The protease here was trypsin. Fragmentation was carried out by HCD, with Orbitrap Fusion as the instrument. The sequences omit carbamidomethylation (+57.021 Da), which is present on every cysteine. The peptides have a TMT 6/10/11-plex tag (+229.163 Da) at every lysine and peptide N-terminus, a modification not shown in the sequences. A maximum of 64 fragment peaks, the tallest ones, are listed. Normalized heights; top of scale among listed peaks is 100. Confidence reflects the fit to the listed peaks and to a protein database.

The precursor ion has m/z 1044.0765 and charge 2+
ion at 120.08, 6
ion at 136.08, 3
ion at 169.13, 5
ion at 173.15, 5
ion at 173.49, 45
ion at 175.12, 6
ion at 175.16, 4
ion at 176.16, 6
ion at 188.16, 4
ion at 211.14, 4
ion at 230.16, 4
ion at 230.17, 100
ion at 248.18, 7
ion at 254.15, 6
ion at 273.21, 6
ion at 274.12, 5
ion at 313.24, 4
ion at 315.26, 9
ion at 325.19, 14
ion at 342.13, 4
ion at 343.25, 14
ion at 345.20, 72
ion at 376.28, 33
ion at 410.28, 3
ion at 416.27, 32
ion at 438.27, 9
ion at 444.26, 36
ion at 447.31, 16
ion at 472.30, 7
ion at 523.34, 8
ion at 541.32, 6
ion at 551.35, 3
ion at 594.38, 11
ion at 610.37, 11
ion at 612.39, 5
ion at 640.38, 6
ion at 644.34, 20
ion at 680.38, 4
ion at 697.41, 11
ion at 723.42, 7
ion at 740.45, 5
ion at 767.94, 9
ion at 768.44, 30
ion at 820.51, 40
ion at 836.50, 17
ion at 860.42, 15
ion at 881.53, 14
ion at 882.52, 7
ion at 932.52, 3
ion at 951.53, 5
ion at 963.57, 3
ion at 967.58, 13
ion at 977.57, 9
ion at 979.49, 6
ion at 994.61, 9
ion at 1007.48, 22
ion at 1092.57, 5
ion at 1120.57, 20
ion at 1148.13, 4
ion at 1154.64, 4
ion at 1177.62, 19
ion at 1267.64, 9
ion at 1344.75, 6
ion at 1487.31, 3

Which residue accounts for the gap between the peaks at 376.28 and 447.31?
Here the gap is 71.03, a match for alanine (A) with its residue mass of 71.04.

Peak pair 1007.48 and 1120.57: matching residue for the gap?
The step is 113.09; leucine or isoleucine (L/I) has residue mass 113.08 and matches it.

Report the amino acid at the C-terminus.
The residue is lysine (K).

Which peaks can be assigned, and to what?
y1 = 376.28, y2 = 447.31, y3 = 610.37, y5 = 820.51, y6 = 967.58, b1 = 343.25, b2 = 472.30, b4 = 644.34, b6 = 860.42, b7 = 1007.48, b8 = 1120.57, b9 = 1267.64, a1 = 315.26, a7 = 979.49, a8 = 1092.57, immonium F = 120.08, immonium Y = 136.08, tag ion = 230.17

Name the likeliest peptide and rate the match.
LEGDSEFLFPLYAK (99%)
Probably co-isolated: DVPVGAIICITVEKPEDIEAFK, 3+, precursor 1044.26. Ions: b2 = 444.26, y2 = 523.34, b3 = 541.32, y3 = 594.38, b4 = 640.38, b5 = 697.41, y4 = 723.42, b6 = 768.44, y5 = 836.50, b7 = 881.53, y6 = 951.53, b8 = 994.61, b9 = 1154.64, y8 = 1177.62